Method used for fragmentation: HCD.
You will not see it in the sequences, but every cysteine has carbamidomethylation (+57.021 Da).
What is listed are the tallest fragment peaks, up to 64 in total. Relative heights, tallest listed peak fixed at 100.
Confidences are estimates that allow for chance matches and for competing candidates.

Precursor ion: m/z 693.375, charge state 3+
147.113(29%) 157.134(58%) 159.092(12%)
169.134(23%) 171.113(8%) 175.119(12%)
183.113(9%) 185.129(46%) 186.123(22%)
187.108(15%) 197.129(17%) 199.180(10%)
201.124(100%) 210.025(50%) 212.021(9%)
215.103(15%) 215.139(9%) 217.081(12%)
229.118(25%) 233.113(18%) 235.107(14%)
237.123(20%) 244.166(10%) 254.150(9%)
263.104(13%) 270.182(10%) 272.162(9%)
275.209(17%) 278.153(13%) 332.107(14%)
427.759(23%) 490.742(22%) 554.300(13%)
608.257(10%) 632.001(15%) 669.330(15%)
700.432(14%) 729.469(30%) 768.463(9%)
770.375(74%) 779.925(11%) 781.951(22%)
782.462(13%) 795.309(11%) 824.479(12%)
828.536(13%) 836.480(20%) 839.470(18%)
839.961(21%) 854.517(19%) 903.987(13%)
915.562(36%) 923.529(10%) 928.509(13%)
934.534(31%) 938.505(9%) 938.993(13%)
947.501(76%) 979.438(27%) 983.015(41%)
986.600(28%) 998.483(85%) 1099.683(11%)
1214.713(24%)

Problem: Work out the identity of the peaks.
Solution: y1 (147.113), a2 (157.134), b2 (185.129), a3 (244.166), b3-H2O (254.150), b3 (272.162), y2 (275.209), int(SED) (332.107), y17(3+) (632.001), y6 (729.469), y14(2+) (781.951), y7 (828.536), y15(2+) (839.470), y16(2+) (903.987), y8 (915.562), y17-H2O(2+) (938.505), y17-NH3(2+) (938.993), y17(2+) (947.501), b9 (979.438), y18(2+) (983.015), y9 (986.600), y10 (1099.683), y11 (1214.713)

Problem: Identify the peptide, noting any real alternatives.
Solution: LASEDYGKDLASVNNLLKK [high, 99%]